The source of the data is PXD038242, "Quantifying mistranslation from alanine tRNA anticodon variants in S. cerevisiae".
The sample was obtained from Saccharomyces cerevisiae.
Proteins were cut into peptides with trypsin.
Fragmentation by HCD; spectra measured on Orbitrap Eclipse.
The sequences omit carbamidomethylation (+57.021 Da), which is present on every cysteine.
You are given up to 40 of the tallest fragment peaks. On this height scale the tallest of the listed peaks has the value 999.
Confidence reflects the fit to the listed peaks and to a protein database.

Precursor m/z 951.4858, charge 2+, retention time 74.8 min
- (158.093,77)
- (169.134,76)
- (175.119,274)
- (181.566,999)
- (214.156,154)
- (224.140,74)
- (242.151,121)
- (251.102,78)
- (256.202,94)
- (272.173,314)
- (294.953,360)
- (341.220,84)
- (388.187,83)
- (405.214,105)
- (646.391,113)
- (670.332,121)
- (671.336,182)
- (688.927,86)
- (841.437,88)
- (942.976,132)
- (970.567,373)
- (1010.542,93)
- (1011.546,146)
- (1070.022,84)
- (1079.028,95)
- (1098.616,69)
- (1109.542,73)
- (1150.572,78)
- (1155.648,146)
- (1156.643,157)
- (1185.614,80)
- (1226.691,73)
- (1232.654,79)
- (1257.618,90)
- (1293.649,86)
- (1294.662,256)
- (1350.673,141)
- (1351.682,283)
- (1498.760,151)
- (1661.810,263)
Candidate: QIYFGPADK[Acetyl]AVGYFQR (prob. 90%)
Modified residues: acetylation on K9; Elemental formula: C90H128N22O24; Calculated monoisotopic mass: 1900.9472 Da; Explained intensity: 23%; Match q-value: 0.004; Protein match: ATP-dependent permease PDR12 (PDR12, Q02785); Residues: 375-390; Organism: Saccharomyces cerevisiae; Order taken from the database: Q1-I2, G5-D8, K9-V11, G12-Q15
Peak assignments: 158.093 y1-NH3+; 175.119 y1+; 214.156 a2+; 224.140 b2-H2O+; 242.151 b2+; 341.220 K[Acetyl]AV internal; 388.187 b3-NH3+; 405.214 b3+; 670.332 y5+; 942.976 parent-NH3++; 1010.542 y8+; 1350.673 y12+